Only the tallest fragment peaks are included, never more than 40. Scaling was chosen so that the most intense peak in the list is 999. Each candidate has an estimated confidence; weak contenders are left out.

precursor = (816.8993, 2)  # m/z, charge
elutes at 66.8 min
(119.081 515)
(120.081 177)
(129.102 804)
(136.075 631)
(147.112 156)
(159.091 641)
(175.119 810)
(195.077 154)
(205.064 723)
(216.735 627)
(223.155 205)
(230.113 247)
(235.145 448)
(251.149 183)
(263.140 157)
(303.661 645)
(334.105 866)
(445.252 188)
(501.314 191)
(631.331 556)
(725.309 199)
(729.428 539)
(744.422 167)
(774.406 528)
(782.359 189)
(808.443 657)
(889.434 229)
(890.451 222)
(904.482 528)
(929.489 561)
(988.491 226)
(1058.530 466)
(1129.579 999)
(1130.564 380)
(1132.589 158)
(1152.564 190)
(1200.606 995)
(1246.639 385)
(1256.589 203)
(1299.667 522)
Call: M[Oxidation]GEVAAENAIWGNVR (90%)
Chemical formula: C69H109N21O23S
Theoretical neutral mass: 1631.7726 Da
Precursor error: +7.0 ppm
Matched intensity: 43%
Cleavages seen: 10 of 14
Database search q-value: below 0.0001
Protein: Dihydrolipoyl dehydrogenase (lpdA, A0AAX1K1Q3)
Taxon: Streptococcus mutans
Measured neutral mass: 1631.784 Da
Residues whose order the peaks leave open: M1-G2, N8-A9, G12-V14
Ions assigned:
y1+ 175.12
y4+ 445.25
y5+ 631.33
y6+ 744.42
y8+ 929.49
y9+ 1058.53
y10+ 1129.58
y11+ 1200.61
y12+ 1299.67
b2+ 205.06
b3+ 334.11
immonium W 159.09
Likely co-fragmented peptide: RVVLTGYDVENIVR (2+, m/z 816.96): y4+ 501.31, y6+ 729.43, b8+ 904.48, b11+ 1246.64

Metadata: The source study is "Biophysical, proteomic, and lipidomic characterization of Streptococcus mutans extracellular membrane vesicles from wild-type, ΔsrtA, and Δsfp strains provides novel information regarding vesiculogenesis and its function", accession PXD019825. This sample is of Streptococcus mutans serotype C origin. Recorded for this sample: material: cytoplasmic membrane; medium: Terleckyj defined medium; genotype: wild type. Cleavage enzyme: trypsin. The instrument in this experiment was Q Exactive HF.